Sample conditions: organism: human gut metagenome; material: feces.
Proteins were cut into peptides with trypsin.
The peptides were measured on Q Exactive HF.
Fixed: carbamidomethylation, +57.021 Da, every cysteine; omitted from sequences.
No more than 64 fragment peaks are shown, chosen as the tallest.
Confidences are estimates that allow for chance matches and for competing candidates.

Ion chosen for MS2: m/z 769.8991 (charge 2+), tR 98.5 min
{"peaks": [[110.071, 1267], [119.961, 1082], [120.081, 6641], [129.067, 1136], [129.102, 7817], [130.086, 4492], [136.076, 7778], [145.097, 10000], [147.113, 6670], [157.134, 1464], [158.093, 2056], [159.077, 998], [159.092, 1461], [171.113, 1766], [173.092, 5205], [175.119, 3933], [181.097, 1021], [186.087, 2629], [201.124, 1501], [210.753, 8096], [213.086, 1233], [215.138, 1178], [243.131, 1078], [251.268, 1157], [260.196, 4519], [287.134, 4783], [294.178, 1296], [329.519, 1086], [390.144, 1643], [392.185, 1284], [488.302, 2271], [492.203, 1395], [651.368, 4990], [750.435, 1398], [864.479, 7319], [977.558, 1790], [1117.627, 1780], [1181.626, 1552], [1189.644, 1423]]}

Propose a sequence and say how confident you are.
  TANAGM[Oxidation]INVYDILK - 99%

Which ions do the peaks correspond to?
a2 (145.10) | y1-H2O (129.10) | imm. Y (136.08) | y7 (864.48) | y1 (147.11) | b2 (173.09) | y5 (651.37) | b3 (287.13) | y2 (260.20) | y1-NH3 (130.09) | int AN (186.09) | y4 (488.30) | int AN-CO (158.09) | y8 (977.56) | y10-CH4SO (1117.63) | int NAGM[Oxidation] (390.14) | y10 (1181.63) | y6 (750.44) | int NVYD (492.20) | int AG (129.07)

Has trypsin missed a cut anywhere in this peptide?
No, none.

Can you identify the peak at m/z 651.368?
The peak at m/z 651.368 is assigned to y5, which represents the last 5 residues (YDILK), charge 1+.

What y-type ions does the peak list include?
y1, y2, y4, y5, y6, y7, y8 and y10.